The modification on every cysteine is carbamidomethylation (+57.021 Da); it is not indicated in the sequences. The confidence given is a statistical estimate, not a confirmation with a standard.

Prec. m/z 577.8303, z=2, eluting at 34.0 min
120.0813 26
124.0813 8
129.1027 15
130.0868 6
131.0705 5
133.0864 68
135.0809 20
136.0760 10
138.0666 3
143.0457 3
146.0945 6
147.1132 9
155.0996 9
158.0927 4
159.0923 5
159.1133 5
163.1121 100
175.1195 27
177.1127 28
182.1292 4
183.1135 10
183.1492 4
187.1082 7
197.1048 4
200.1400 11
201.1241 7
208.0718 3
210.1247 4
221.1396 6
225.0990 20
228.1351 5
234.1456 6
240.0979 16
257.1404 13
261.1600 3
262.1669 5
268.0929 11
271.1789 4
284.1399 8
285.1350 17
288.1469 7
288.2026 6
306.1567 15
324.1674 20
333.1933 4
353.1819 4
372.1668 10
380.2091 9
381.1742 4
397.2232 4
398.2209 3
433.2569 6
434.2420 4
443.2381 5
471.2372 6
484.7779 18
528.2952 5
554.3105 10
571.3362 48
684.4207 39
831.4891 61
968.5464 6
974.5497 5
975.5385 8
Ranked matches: {"VSHFLPWIR": "99%"}
Formula: C57H83N15O11
Theoretical neutral mass: 1153.6396 Da
Cleavages seen: 7 of 8
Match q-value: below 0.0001
Source protein: Urokinase-type plasminogen activator (PLAU, P00749)
Protein's organism: Homo sapiens
Stretches of unproven order: P6-W7
Annotated peaks:
y6 831.4891
y4 571.3362
y5 684.4207
y1 175.1195
immonium F 120.0813
b3 324.1674
y7 2+ 484.7779
b3-H2O 306.1567
internal SHF 372.1668
y4-NH3 554.3105
b2 187.1082
y7 968.5464
b4 471.2372
y2 288.2026
y8 2+ 528.2952
a4 443.2381
immonium W 159.0923
a2 159.1133
y2-NH3 271.1789
internal LPW 397.2232
y1-NH3 158.0927
internal HFL 398.2209

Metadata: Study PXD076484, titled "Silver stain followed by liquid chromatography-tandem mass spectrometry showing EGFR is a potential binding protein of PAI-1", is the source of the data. The sample derives from Homo sapiens. For digestion, trypsin was used. MS instrument: Q Exactive Plus | fragmentation: HCD.